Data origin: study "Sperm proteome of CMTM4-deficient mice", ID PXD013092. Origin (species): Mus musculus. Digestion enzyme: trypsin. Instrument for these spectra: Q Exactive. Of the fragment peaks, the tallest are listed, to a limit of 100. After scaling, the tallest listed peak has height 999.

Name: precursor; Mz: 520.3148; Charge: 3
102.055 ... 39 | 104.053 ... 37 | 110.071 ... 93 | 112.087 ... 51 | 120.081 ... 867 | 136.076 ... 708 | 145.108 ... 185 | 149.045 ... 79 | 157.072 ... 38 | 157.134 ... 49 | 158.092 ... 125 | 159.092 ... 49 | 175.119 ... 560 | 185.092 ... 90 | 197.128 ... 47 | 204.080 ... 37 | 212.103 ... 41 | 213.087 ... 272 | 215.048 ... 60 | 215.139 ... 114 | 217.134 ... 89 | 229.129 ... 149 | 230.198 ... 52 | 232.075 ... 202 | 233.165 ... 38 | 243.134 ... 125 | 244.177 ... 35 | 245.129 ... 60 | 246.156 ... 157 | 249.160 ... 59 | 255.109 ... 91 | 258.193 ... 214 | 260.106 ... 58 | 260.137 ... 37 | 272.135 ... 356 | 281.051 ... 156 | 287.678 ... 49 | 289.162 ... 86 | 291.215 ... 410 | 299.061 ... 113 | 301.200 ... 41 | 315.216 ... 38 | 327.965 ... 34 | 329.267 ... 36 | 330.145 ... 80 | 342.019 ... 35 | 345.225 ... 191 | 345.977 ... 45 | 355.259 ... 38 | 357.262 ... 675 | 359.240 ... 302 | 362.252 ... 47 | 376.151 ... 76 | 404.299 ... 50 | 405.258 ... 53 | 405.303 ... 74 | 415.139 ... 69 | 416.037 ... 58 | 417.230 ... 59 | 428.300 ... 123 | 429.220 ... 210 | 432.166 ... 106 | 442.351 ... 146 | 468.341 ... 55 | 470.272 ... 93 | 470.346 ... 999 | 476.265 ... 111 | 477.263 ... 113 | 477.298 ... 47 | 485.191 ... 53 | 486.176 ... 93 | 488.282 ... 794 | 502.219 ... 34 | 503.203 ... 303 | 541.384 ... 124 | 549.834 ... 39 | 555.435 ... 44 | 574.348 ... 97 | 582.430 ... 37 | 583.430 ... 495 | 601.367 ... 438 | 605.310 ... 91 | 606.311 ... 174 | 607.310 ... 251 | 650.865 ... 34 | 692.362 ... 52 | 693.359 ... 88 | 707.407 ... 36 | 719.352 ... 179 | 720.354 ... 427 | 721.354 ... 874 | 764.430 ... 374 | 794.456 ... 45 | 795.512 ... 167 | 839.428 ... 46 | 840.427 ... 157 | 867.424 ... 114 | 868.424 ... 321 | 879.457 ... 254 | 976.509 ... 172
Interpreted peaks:
175.119,y1+
246.156,y2+
359.240,y3+
488.282,y4+
601.367,y5+
764.430,y6+
879.457,y7+
976.509,y8+
258.193,b1+
357.262,b2+
470.346,b3+
583.430,b4+
795.512,b6+
158.092,y1-NH3+
229.129,y2-NH3+
470.272,y4-H2O+
230.198,a1+
329.267,a2+
442.351,a3+
555.435,a4+
185.092,PD-CO internal
213.087,PD internal
215.139,LE-CO internal
243.134,LE internal
376.151,PDY internal
102.055,Imm-E
112.087,Imm-R-NH3
136.076,Imm-Y
145.108,tag ion
Possible identities:
  (itraq4)-IVILPDYLEIAR, probability 99%
Elemental formula: C71[13C]3H123N16[15N]O19; Explained intensity: 48%; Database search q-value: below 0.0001; Taxon: Mus musculus; Neutral mass: 1557.923 Da; Residues whose order the peaks leave open: none